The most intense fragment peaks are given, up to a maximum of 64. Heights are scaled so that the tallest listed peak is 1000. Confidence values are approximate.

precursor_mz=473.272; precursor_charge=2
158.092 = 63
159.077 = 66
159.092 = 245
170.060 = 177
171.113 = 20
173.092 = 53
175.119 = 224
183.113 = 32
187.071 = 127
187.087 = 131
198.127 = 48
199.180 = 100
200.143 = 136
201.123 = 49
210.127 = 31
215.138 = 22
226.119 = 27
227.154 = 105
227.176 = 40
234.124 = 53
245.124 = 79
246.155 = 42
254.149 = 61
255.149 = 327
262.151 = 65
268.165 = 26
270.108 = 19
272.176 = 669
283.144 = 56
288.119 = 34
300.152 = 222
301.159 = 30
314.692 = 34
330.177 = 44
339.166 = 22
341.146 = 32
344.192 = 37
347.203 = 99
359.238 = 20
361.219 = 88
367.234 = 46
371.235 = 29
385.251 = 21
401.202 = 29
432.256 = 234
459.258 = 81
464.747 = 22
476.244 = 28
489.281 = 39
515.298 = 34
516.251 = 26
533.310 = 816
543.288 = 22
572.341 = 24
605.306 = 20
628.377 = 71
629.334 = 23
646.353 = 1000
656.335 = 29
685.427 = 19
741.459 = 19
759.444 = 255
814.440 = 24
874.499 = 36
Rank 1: ADLLTAVSR 0.99
PTMs: none
Formula: C40H72N12O14
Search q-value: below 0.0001
Source protein: Serine protease, subtilase family (SPOA0205, Q5LL24)
Measured neutral mass: 944.529 Da
Residues the ladder does not order: L4-T5
Fragment assignments:
432.256 y4
175.119 y1
300.152 b3
187.071 b2
361.219 y3
245.124 y2-NH3
628.377 y6-H2O
159.077 a2
262.151 y2
158.092 y1-NH3
344.192 y3-NH3
874.499 y8
314.692 y6-H2O^2+
515.298 y5-H2O
371.235 y7-H2O^2+
741.459 y7-H2O

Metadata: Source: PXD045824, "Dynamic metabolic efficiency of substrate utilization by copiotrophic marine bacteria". The study's record names Alteromonas macleodii and Ruegeria pomeroyi DSS-3. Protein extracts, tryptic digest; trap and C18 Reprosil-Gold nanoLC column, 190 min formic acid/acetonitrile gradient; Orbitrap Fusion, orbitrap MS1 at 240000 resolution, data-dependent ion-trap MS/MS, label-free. Sample conditions: strain: DSS-3; material: cells; medium: acetate. Proteins were subjected to digestion with trypsin. MS/MS acquired on Orbitrap Fusion.